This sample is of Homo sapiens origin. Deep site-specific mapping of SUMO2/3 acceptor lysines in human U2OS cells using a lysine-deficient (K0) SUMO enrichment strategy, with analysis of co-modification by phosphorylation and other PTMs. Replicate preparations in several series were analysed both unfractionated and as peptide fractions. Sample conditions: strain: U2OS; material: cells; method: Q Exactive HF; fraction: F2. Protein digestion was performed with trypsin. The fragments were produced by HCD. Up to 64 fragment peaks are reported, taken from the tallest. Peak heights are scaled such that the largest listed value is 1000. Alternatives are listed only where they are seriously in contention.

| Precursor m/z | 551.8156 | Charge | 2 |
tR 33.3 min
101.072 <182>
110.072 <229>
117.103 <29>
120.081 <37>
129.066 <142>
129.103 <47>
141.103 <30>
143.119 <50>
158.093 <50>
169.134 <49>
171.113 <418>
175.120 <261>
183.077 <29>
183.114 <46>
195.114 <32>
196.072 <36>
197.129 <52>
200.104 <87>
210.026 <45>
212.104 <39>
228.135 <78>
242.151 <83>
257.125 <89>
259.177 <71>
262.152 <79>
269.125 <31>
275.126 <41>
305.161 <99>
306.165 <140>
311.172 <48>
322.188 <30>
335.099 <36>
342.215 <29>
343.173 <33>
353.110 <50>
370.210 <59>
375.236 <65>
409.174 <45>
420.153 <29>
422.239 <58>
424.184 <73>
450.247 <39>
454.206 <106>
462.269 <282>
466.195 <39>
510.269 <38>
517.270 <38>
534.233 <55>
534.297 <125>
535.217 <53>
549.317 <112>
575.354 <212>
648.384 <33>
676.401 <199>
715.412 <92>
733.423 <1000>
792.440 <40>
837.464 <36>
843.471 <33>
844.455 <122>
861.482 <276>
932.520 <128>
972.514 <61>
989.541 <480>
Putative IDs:
1. IGAQGTISLSR (confident, 99%)
Modifications: none
Formula: C46H83N15O16
Precursor error: +2.2 ppm
Bonds covered: 10 of 10
Protein match: Mineralocorticoid receptor (NR3C2, P08235)
Location: 527-537
Measured neutral mass: 1101.617 Da
Order not fixed by the main ion series: none
Peak assignments: y7 = 733.423 | y10 = 989.541 | b2 = 171.113 | y4 = 462.269 | y8 = 861.482 | y1 = 175.120 | y5 = 575.354 | y6 = 676.401 | Imm-Q = 101.072 | int GA = 129.066 | y9 = 932.520 | y8-NH3 = 844.455 | y7-H2O = 715.412 | int GAQ = 257.125 | int AQ = 200.104 | b3 = 242.151 | y2 = 262.152 | y3 = 375.236 | y10-NH3 = 972.514 | b4 = 370.210 | y8-H2O(2+) = 422.239 | a2 = 143.119 | y1-NH3 = 158.093 | b6-H2O = 510.269 | y8-H2O = 843.471 | a4 = 342.215